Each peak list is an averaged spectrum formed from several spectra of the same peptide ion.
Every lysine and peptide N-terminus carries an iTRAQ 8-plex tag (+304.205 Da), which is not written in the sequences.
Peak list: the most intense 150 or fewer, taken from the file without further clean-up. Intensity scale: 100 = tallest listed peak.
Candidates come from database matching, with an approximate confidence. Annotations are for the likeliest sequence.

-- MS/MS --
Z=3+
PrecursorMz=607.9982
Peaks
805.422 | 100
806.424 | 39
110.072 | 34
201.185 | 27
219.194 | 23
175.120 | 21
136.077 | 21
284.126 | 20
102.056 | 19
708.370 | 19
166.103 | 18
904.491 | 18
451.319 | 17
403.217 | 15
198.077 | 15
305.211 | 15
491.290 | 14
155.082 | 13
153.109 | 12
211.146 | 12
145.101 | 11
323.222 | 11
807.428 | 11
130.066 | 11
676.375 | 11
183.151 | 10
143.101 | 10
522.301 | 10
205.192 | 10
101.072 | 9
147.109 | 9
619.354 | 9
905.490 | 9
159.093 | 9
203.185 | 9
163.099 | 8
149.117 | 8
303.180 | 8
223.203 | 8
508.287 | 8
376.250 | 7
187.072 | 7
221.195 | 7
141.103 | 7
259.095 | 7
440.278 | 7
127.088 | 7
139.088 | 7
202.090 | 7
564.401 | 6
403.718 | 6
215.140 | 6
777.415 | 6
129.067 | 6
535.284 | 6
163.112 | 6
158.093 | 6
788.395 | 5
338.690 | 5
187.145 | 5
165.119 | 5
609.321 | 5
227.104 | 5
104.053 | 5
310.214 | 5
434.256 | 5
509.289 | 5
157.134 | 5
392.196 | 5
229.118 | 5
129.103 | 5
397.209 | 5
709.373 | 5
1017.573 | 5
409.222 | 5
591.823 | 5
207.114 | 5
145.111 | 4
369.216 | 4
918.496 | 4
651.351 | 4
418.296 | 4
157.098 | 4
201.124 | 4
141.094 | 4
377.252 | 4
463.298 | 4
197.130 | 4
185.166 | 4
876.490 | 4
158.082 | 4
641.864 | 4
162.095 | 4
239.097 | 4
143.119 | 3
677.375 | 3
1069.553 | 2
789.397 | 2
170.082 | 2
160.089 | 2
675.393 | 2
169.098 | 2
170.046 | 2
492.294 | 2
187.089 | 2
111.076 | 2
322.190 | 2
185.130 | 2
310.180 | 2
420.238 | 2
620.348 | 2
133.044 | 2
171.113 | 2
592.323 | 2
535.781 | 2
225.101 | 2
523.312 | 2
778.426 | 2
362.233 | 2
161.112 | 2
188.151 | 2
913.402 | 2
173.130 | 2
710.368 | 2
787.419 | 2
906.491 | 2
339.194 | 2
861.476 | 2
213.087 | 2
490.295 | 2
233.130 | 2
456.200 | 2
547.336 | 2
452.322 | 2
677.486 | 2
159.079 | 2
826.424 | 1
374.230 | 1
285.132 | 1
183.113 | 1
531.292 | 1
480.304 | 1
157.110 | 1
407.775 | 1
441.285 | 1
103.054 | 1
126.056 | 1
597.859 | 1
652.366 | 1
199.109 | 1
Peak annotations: 101.072 (Imm-Q), 102.056 (Imm-E), 157.110 (y1-H2O), 158.093 (y1-NH3), 159.093 (Imm-W), 175.120 (y1), 284.126 (int PGE), 285.132 (int PGE M+1), 305.211 (tag ion), 310.214 (int VIP), 322.190 (y2), 392.196 (y3-NH3), 397.209 (int IPGE), 403.217 (y7²⁺), 403.718 (y7²⁺ M+1), 409.222 (y3), 463.298 (a1), 491.290 (b1), 492.294 (b1 M+1), 522.301 (y4), 523.312 (y4 M+1), 619.354 (b2), 620.348 (b2 M+1), 651.351 (y5), 652.366 (y5 M+1), 676.375 (b3), 677.375 (b3 M+1), 708.370 (y6), 709.373 (y6 M+1), 710.368 (y6 M+2), 777.415 (a4), 778.426 (a4 M+1), 787.419 (b4-H2O), 788.395 (b4-NH3), 789.397 (b4-NH3 M+1), 805.422 (b4), 806.424 (b4 M+1), 807.428 (b4 M+2), 876.490 (a5), 904.491 (b5), 905.490 (b5 M+1), 906.491 (b5 M+2), 918.496 (y8), 1017.573 (b6)
Top candidate: WQGEVIPGEISFR (99%)
Modifications: only the fixed ones | Theoretical neutral mass: 1820.9728 Da | Intensity explained: 42% | Cleavages seen: 12 of 12 | Protein: Iron-sulfur cluster carrier protein (mrp, P0AF08) | Order not shown by the fragments: none

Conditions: In terms of species, the sample is from Escherichia coli. Acquired with HCD fragmentation.